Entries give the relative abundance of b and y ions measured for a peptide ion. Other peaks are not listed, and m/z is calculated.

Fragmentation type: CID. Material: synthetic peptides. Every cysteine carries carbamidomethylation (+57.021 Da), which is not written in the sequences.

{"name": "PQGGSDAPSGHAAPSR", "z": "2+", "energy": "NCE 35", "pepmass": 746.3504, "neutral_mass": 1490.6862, "mz": [226.119, 262.151, 283.140, 340.162, 359.204, 427.194, 430.241, 440.225, 475.744, 496.215, 501.278, 542.221, 567.252, 576.773, 605.284, 613.258, 615.779, 633.795, 638.337, 695.358, 697.824, 710.310, 782.390, 797.342, 854.364, 879.443, 950.480, 991.423, 1062.460, 1065.507, 1133.497, 1152.539, 1209.561, 1230.550, 1266.582, 1317.582, 1394.641], "height": [7, 1, 3, 2, 39, 3, 26, 3, 2, 4, 17, 48, 1, 1, 2, 11, 1, 27, 10, 7, 8, 2, 5, 1, 1, 90, 100, 17, 24, 13, 44, 5, 6, 1, 43, 2, 1], "ion": ["b2", "y2", "b3", "b4", "y3", "b5", "y4", "y9 2+", "y10 2+", "b11 2+", "y5", "b6", "b13 2+", "y12 2+", "y13 2+", "b7", "b14 2+", "y14 2+", "y6", "y7", "y15 2+", "b8", "y8", "b9", "b10", "y9", "y10", "b11", "b12", "y11", "b13", "y12", "y13", "b14", "y14", "b15", "y15"]}

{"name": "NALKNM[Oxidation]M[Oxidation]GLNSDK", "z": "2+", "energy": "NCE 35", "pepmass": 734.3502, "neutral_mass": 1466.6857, "mz": [262.140, 299.171, 317.164, 349.172, 418.194, 427.266, 463.215, 464.199, 503.246, 521.221, 541.309, 560.268, 576.299, 585.268, 603.784, 633.320, 641.810, 661.297, 677.329, 688.345, 780.356, 835.380, 892.402, 927.391, 1005.486, 1041.434, 1119.529, 1169.529, 1206.561, 1282.613, 1321.588], "height": [6, 37, 1, 16, 1, 4, 24, 3, 2, 2, 13, 3, 8, 41, 1, 33, 92, 26, 17, 11, 13, 8, 3, 19, 13, 100, 12, 39, 5, 7, 19], "ion": ["y2", "b3", "y6 2+", "y3", "b7 2+", "b4", "y4", "y8 2+", "b9 2+", "y9 2+", "b5", "b10 2+", "y5", "y10 2+", "b11 2+", "y6", "y11 2+", "b12 2+", "y12 2+", "b6", "y7", "b7", "b8", "y8", "b9", "y9", "b10", "y10", "b11", "y11", "b12"]}

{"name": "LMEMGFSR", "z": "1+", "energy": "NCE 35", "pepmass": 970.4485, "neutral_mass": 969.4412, "mz": [374.174, 409.219, 466.241, 505.215, 562.236, 597.281, 709.305, 726.324, 857.364], "height": [9, 3, 10, 7, 10, 100, 9, 6, 1], "ion": ["b3", "y3", "y4", "b4", "b5", "y5", "b6", "y6", "y7"]}